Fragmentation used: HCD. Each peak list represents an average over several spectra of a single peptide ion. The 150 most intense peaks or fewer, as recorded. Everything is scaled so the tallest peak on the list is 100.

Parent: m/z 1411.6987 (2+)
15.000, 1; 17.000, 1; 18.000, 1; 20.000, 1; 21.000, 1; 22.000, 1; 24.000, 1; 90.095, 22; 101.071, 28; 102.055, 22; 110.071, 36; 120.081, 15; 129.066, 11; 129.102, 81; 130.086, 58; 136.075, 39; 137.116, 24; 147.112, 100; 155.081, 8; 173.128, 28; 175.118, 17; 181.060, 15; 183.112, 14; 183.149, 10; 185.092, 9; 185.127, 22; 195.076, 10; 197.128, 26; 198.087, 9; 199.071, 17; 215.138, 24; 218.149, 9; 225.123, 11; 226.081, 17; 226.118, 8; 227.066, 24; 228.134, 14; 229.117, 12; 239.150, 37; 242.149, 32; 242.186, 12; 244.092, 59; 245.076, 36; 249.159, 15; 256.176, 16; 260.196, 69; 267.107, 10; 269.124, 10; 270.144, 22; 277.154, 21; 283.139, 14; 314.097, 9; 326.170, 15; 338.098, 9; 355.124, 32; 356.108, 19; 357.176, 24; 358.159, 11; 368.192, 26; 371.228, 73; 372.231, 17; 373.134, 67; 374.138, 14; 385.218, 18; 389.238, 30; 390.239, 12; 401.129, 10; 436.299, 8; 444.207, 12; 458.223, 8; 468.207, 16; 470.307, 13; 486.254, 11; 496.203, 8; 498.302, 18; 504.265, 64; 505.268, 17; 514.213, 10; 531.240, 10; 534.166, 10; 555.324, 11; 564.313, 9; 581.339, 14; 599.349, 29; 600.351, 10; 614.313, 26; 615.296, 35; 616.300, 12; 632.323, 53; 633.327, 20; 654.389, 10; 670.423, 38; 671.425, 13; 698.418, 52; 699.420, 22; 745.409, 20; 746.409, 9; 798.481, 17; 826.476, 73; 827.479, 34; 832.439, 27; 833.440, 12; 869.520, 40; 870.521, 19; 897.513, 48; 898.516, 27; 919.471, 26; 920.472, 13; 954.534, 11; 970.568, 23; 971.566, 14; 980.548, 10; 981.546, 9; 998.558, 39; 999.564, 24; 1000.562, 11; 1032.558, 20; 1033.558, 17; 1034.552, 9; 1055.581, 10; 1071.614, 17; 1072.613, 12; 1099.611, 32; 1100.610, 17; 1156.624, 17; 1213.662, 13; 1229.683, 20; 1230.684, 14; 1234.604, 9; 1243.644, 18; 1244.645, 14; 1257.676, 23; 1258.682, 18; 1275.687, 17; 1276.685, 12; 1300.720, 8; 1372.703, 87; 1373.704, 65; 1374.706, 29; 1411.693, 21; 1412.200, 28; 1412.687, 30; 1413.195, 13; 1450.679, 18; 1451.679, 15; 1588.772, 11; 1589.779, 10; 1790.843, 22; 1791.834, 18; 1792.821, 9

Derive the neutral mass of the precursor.
Neutral mass: 2821.383 Da; formula: (m/z − 1.00728) × 2.

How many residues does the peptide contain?
26 residues in total.

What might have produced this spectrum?
VRELTVQATTGTN[Deamidated]SESDLSSIQDEIK
Confidence in the match: 99%
Not ruled out: none in contention

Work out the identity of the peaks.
[(101.071, "imm(Q)"), (102.055, "imm(E)"), (129.102, "y1-18"), (130.086, "y1-17"), (147.112, "y1"), (197.128, "internal LT-18"), (215.138, "internal LT"), (227.066, "internal DE-18"), (228.134, "internal VQ"), (229.117, "internal DL"), (239.150, "b2-17"), (242.149, "internal IQ"), (242.186, "y2-18"), (244.092, "internal QD"), (245.076, "internal DE"), (256.176, "b2"), (260.196, "y2"), (355.124, "internal QDE-18"), (357.176, "internal IQD"), (358.159, "internal DEI"), (368.192, "b3-17"), (371.228, "y3-18"), (372.231, "y3-18 isotope"), (373.134, "internal QDE"), (374.138, "internal QDE isotope"), (385.218, "b3"), (389.238, "y3"), (390.239, "y3 isotope"), (444.207, "internal SIQD"), (470.307, "a4"), (486.254, "y4-18"), (498.302, "b4"), (504.265, "y4"), (505.268, "y4 isotope"), (581.339, "b5-18"), (599.349, "b5"), (600.351, "b5 isotope"), (614.313, "y5-18"), (615.296, "y5-17"), (616.300, "y5-17 isotope"), (632.323, "y5"), (633.327, "y5 isotope"), (670.423, "a6"), (671.425, "a6 isotope"), (698.418, "b6"), (699.420, "b6 isotope"), (745.409, "y6"), (746.409, "y6 isotope"), (798.481, "a7"), (826.476, "b7"), (827.479, "b7 isotope"), (832.439, "y7"), (833.440, "y7 isotope"), (869.520, "a8"), (870.521, "a8 isotope"), (897.513, "b8"), (898.516, "b8 isotope"), (919.471, "y8"), (920.472, "y8 isotope"), (970.568, "a9"), (971.566, "a9 isotope"), (980.548, "b9-18"), (981.546, "b9-18 isotope"), (998.558, "b9"), (999.564, "b9 isotope"), (1000.562, "b9 2nd isotope"), (1032.558, "y9"), (1033.558, "y9 isotope"), (1034.552, "y9 2nd isotope"), (1071.614, "a10"), (1072.613, "a10 isotope"), (1099.611, "b10"), (1100.610, "b10 isotope"), (1156.624, "b11"), (1229.683, "a12"), (1230.684, "a12 isotope"), (1234.604, "y11"), (1257.676, "b12"), (1258.682, "b12 isotope"), (1372.703, "b13"), (1373.704, "b13 isotope"), (1374.706, "b13 2nd isotope"), (1411.693, "prec^2"), (1412.200, "prec^2 isotope"), (1412.687, "prec^2 2nd isotope"), (1413.195, "prec^2 3rd isotope"), (1450.679, "y13"), (1451.679, "y13 isotope"), (1588.772, "b15"), (1589.779, "b15 isotope"), (1790.843, "b17"), (1791.834, "b17 isotope"), (1792.821, "b17 2nd isotope")]

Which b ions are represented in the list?
b2, b3, b4, b5, b6, b7, b8, b9, b10, b11, b12, b13, b15 and b17.